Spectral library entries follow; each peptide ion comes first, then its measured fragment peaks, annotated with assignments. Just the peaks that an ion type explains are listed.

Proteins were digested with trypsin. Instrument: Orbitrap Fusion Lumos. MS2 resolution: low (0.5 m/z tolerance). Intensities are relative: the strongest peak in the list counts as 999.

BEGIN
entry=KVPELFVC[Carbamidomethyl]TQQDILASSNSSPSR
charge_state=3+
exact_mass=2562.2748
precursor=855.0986
m/e;Abund;assignment
120.08;103;imm F
175.09;158;y1
244.08;161;y2-H2O
359.23;141;y3
407.35;97;b7++
429.18;108;y4-NH3
487.21;180;b8++
533.16;125;y5
567.26;144;b5
647.32;99;y6
714.39;143;b6
734.22;342;y7
785.41;98;a7
813.56;208;b7
821.32;999;y8
822.41;96;y8 M+1
892.34;980;y9
893.29;89;y9 M+1
1005.45;135;y10
END
Certainty: 99%